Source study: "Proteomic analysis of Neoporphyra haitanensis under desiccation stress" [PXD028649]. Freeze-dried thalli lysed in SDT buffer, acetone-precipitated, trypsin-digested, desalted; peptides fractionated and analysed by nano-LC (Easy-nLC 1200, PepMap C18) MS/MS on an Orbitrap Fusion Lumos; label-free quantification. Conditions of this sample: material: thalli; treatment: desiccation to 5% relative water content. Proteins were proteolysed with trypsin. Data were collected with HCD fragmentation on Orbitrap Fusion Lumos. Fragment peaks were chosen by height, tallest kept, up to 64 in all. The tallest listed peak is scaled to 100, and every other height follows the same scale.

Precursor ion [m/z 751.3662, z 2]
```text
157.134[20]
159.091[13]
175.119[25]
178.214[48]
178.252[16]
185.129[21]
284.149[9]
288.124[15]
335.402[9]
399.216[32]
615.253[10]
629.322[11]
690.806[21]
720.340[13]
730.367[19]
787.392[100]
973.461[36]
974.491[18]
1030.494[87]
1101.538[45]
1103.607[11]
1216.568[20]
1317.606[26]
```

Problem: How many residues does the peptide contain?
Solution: The peptide is 14 residues long.

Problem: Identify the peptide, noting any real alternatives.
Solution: LATDAGWGTMVSHR [99%]

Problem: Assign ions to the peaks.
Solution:
787.392	y7+
1030.494	y9+
1101.538	y10+
973.461	y8+
399.216	y3+
1317.606	y12+
175.119	y1+
185.129	b2+
157.134	a2+
1216.568	y11+
730.367	y6+
159.091	imm(W)
629.322	y5+

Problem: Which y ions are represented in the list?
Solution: y1, y3, y5, y6, y7, y8, y9, y10, y11 and y12.